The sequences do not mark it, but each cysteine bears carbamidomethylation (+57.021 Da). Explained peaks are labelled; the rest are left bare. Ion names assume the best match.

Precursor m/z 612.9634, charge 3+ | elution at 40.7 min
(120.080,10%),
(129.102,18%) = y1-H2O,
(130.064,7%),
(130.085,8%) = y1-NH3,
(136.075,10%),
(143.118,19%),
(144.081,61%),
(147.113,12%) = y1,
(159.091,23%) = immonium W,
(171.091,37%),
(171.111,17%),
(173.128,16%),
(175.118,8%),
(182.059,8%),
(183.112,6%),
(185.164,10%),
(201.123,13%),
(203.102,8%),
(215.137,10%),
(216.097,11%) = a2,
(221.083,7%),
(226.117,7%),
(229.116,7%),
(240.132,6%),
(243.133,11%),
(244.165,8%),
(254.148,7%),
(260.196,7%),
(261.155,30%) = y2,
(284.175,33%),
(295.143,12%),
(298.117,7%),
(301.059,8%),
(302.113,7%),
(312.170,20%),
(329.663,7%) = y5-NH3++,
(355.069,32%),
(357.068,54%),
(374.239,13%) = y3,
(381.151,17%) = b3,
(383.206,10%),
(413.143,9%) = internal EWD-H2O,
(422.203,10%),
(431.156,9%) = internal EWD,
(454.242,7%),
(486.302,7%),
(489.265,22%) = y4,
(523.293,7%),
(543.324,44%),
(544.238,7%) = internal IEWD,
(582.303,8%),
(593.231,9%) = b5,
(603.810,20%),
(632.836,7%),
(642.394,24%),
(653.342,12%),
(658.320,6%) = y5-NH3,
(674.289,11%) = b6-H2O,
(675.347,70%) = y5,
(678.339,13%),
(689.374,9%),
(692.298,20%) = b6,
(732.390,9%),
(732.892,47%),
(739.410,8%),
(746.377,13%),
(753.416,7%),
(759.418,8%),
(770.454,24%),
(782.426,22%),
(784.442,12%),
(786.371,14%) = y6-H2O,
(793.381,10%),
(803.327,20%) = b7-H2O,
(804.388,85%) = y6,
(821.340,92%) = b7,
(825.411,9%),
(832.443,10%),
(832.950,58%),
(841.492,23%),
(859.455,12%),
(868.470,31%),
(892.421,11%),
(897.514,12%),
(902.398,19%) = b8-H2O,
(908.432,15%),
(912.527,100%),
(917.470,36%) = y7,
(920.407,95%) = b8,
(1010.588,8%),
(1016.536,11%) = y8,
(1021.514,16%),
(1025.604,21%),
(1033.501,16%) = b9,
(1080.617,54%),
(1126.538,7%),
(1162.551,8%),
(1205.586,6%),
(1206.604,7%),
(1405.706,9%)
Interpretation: ENHPDVEVIEWDINK (0.99)
Mods: none
Elemental formula: C81H121N21O28
Calculated monoisotopic mass: 1835.8690 Da
Error: -0.3 ppm
Backbone bonds with an ion: 11 of 14
Measured neutral mass: 1835.868 Da
Order not shown by the fragments: E1-H3, P4-D5

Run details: The peptides come from proteins digested with trypsin. Instrument: LTQ Orbitrap Elite, HCD.